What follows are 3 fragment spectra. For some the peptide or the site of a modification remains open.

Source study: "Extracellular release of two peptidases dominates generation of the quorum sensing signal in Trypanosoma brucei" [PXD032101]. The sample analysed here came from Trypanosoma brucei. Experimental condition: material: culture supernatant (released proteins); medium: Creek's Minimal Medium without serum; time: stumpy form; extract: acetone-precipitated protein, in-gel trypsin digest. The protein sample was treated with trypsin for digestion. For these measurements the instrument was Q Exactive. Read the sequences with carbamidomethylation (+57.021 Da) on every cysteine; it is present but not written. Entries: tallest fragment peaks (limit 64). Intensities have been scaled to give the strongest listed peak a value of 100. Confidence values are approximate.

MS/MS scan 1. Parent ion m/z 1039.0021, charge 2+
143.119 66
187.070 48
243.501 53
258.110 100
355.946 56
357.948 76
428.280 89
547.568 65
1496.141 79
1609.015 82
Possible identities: {"GEAIVSNASCTTNCLAPLAK": "uncertain"}
Ions assigned:
187.070 → b2
258.110 → b3
428.280 → y4

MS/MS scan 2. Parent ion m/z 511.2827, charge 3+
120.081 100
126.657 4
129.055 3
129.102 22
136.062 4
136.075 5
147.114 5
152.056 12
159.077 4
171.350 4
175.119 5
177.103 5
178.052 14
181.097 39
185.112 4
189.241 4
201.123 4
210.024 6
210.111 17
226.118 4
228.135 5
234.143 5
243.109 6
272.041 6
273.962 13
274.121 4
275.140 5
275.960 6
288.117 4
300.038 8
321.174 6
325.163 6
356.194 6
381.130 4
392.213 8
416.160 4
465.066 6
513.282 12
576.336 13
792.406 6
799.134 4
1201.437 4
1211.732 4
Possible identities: {"INQIGTISEAIASSK": "probable"}
Ions assigned:
129.102 → y1-H2O
147.114 → y1
228.135 → b2
234.143 → y2
321.174 → y3
356.194 → b3
392.213 → y4
576.336 → y6
792.406 → y8

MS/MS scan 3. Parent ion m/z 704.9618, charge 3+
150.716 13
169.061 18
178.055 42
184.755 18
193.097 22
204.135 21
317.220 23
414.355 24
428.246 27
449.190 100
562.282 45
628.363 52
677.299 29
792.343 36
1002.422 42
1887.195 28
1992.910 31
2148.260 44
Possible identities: {"EDEERLDDVGYDDIGGCR": "uncertain"}
Ions assigned:
449.190 → y4
562.282 → y5
677.299 → y6
792.343 → y7